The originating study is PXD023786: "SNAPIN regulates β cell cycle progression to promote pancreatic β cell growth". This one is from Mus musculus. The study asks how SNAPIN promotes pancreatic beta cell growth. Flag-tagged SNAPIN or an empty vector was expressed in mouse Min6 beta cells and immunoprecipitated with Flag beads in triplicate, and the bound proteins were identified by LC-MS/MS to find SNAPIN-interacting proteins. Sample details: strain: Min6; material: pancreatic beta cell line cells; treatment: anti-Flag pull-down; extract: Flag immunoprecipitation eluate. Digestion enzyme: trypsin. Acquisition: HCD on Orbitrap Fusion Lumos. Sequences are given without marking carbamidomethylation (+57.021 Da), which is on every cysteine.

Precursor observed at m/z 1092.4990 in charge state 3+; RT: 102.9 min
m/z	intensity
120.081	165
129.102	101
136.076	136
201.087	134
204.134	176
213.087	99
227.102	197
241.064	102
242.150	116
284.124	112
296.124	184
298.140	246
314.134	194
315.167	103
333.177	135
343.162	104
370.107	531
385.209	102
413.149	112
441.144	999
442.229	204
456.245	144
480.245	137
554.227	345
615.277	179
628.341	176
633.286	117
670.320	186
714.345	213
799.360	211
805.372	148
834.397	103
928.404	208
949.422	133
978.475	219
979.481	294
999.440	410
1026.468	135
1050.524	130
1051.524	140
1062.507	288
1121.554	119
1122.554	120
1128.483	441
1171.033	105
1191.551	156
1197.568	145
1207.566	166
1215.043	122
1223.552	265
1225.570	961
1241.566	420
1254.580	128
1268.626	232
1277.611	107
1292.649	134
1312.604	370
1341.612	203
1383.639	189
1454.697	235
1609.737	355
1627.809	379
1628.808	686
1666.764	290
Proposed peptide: KSDLFQDDLYPDTAGPEAALEAEEW(kyn)FEGK
Match probability: 0.90
Modified residues: oxidation to kynurenine on W25 | Elemental formula: C146H211N33O53 | Theoretical neutral mass: 3274.4830 Da | Precursor mass error: -2.4 ppm | Explained intensity: 50% | Organism: Mus musculus | Observed mass: 3274.475 Da | Residues the ladder does not order: K1-D7, P11-A14, P16-E17, G28-K29
Peak assignments:
- 120.081: immonium F
- 129.102: y1-H2O
- 136.076: immonium Y
- 201.087: int(EA)
- 204.134: y2
- 213.087: int(PD)
- 227.102: int(PE)
- 284.124: int(GPE)
- 298.140: int(PEA)
- 314.134: b3-NH3
- 315.167: y3-H2O
- 333.177: y3
- 385.209: int(EAAL)
- 480.245: y4
- 670.320: y5
- 799.360: y6
- 805.372: b14++
- 834.397: b7
- 928.404: y7
- 949.422: b8
- 999.440: y8
- 1062.507: b9
- 1128.483: y9
- 1207.566: b10-H2O
- 1223.552: y10-H2O
- 1225.570: b10
- 1241.566: y10
- 1312.604: y11
- 1383.639: y12
- 1609.737: b14
- 1666.764: b15